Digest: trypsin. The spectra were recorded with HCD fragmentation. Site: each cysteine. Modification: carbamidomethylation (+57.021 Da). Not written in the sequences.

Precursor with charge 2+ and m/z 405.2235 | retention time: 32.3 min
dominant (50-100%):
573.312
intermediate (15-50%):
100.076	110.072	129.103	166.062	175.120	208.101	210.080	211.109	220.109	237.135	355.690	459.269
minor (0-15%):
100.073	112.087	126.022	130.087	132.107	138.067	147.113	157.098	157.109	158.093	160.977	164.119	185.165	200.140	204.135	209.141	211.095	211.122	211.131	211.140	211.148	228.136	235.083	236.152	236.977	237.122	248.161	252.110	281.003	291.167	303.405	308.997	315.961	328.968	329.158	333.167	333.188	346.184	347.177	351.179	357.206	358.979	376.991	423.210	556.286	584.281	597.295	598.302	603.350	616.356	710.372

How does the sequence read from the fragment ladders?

The precursor is at m/z 405.2235, its charge is 2+, and its neutral mass is 808.432 Da.

y ions, from the C-terminus, starting at water plus a proton (19.018):
y1 175.120: +156.102 = R
y3 346.184: +171.064 = a gap, perhaps G + N
y4 459.269: +113.085 = L/I
y5 573.312: +114.043 = N
y6 710.372: +137.060 = H
Last y -> MH+ (whole peptide): 99.07 = V

The b series is read from the N-terminus and starts from a proton (1.007):
b2 237.135: +236.128 = a gap, perhaps H + V
b3 351.179: +114.044 = N

The steps fix VHNL<gap 171.064>R, where a mass stands for residues that they leave open. Each L may be isoleucine.

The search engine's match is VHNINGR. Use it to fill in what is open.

Gap 171.064 -> NG (171.064)
Whole peptide: calculated 808.430 Da, measured 808.432.

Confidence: 0.99
Matched peaks:
573.312  y5
110.072  H immonium
237.135  b2
355.690  y6 2+
459.269  y4
175.120  y1
209.141  a2
556.286  y5-NH3
346.184  y3
252.110  int(HN)
710.372  y6
351.179  b3
329.158  y3-NH3
158.093  y1-NH3
200.140  int(NI-CO)
112.087  R-NH3 immonium
347.177  y6-NH3 2+
228.136  int(NI)
333.167  b3-H2O
157.109  y1-H2O